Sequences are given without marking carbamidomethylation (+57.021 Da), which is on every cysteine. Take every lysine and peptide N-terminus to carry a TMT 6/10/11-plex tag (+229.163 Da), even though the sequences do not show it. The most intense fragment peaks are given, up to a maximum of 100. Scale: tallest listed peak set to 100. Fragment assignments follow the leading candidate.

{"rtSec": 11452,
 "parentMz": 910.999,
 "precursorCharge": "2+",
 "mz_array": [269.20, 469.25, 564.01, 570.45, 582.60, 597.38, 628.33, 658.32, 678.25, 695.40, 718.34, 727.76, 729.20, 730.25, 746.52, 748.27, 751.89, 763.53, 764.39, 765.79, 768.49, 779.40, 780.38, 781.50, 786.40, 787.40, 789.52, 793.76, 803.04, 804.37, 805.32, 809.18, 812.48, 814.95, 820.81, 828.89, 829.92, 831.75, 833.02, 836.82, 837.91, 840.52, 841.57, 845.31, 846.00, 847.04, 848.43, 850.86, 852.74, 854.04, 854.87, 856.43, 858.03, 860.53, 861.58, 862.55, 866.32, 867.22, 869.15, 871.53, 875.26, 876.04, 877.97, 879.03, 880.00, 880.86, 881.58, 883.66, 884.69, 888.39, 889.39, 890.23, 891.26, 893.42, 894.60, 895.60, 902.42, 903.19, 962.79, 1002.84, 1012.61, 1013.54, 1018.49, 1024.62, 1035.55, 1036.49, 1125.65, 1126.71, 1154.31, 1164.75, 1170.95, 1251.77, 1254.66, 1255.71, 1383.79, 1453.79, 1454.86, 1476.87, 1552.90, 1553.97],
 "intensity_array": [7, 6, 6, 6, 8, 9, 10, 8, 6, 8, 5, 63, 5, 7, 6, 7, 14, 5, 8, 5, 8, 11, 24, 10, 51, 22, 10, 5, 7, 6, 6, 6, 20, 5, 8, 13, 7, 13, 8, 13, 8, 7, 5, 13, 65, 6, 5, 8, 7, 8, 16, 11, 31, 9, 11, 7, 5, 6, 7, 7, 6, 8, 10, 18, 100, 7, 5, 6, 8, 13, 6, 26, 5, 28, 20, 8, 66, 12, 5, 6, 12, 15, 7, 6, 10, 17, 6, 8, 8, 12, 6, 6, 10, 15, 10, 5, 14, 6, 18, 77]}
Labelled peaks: 902.42: precursor-H2O²⁺, 786.40: b5, 787.40: b5 iso1, 1552.90: b12, 1164.75: y10, 1012.61: b7, 1035.55: y9, 1254.66: b9, 768.49: b5-H2O, 1018.49: y9-NH3, 269.20: y2, 570.45: b3, 1251.77: y11, 883.66: b6, 1125.65: b8, 1453.79: b11
Matches:
- VQLSEPELEQAVHL (prob. 99%)
PTMs: only the fixed ones; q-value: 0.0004; Organism: Rattus norvegicus; Observed mass: 1819.983 Da; Termini: one end was not made by the enzyme

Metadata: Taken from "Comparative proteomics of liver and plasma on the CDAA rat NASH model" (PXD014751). The specimen is from Rattus norvegicus. Recorded for this sample: strain: Han Wistar (RjHan:WI); time: 12 weeks on diet; diet: CDAA and CSAA animals mixed in one TMT plex. Enzyme: trypsin. Acquisition: CID on Orbitrap Fusion Lumos. Expect fragment mass errors of up to 0.5 m/z.